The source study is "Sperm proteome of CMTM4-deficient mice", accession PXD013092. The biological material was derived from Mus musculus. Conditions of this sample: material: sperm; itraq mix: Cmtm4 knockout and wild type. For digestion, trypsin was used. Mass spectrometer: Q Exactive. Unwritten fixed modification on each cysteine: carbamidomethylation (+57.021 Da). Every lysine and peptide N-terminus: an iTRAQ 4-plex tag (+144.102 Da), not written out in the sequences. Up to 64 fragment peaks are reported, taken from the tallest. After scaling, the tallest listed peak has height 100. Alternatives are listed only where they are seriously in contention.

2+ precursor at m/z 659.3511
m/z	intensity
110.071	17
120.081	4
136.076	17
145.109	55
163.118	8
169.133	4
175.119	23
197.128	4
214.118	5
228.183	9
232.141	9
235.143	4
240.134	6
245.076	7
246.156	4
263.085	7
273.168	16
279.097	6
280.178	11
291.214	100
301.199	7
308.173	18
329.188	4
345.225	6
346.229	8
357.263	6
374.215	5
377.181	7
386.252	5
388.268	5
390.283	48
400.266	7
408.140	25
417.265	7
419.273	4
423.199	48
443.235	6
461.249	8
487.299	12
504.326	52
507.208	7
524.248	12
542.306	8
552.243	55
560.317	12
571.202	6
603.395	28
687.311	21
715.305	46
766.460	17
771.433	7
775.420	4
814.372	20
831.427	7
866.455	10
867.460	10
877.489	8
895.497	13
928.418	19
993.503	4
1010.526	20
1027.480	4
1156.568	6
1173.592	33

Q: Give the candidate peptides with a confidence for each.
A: YDEYVNVK [high, 99%]

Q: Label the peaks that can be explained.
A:
mz,ion
291.21,y1
390.28,y2
504.33,y3
603.40,y4
766.46,y5
895.50,y6
1010.53,y7
308.17,b1
423.20,b2
552.24,b3
715.31,b4
814.37,b5
928.42,b6
1027.48,b7
487.30,y3-NH3
877.49,y6-H2O
993.50,y7-NH3
280.18,a1
524.25,a3
687.31,a4
214.12,internal-VN
245.08,internal-DE
377.18,internal-YVN
408.14,internal-DEY
507.21,internal-DEYV
136.08,imm Y
145.11,whole tag

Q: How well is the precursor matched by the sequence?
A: Theory gives m/z 659.3501; the error is then +1.6 ppm.

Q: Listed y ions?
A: y1, y2, y3, y4, y5, y6 and y7.

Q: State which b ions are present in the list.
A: b1, b2, b3, b4, b5, b6 and b7.